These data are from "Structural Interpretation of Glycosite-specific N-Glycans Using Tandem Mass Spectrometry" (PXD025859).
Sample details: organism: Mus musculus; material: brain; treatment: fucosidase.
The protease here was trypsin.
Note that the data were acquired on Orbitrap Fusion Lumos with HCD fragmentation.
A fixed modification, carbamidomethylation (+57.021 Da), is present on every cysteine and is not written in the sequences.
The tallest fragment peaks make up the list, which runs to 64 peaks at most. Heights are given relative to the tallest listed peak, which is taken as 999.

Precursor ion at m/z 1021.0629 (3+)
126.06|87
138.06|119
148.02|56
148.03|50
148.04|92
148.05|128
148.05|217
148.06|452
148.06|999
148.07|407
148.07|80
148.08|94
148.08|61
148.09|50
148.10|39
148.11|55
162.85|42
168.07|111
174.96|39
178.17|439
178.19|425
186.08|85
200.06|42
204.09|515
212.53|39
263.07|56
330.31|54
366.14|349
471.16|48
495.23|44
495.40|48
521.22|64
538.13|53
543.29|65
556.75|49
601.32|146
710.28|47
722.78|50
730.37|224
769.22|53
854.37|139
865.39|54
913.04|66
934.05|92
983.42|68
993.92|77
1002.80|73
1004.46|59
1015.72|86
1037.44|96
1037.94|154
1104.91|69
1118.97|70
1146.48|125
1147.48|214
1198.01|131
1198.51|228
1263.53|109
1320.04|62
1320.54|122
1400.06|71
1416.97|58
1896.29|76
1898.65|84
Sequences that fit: no reliable match
Precursor neutral mass: 3060.167 Da